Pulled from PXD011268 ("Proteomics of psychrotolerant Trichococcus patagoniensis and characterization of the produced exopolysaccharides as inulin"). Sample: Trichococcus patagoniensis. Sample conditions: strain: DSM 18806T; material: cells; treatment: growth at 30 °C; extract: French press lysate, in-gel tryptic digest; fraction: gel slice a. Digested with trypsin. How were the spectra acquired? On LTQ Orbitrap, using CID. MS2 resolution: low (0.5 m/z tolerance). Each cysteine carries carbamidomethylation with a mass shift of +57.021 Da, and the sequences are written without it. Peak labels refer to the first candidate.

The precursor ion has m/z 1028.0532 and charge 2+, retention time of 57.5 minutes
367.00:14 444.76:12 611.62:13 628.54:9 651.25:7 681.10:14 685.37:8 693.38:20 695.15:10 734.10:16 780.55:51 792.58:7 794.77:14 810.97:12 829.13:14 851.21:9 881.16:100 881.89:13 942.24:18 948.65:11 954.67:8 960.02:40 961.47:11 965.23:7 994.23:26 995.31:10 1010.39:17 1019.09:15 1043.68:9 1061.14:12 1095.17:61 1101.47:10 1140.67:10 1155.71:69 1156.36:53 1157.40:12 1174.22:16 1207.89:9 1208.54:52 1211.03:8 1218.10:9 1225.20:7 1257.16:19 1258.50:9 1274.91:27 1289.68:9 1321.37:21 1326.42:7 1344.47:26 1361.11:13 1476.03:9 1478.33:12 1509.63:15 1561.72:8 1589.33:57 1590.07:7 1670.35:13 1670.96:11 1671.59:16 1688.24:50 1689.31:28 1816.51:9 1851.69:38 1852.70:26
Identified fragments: 367.00 y3, 444.76 b4, 734.10 b7, 829.13 b8-H2O, 881.16 y8, 942.24 b9-H2O, 960.02 b9, 961.47 y18-H2O^2, 994.23 y9, 995.31 y9 isotope, 1019.09 precursor-H2O^2, 1061.14 b10, 1095.17 y10, 1156.36 b11-H2O, 1174.22 b11, 1208.54 y11, 1258.50 b12-NH3, 1321.37 y12, 1344.47 b13-H2O, 1509.63 y14, 1561.72 a15, 1589.33 b15, 1671.59 b16-NH3, 1851.69 b17
Candidates, best first:
1. N(deam)SEITTSILTITSNIVYGK | fairly high, 95%
Modifications: deamidation on N1
Molecular formula: C90H151N21O33
Monoisotopic mass: 2054.0783 Da
Precursor mass error: +6.6 ppm
Share of listed intensity explained: 52%
Taxon: Trichococcus patagoniensis
Precursor neutral mass: 2054.092 Da
Stretches of unproven order: N1-I4, T6-S7, T12-I15, G18-K19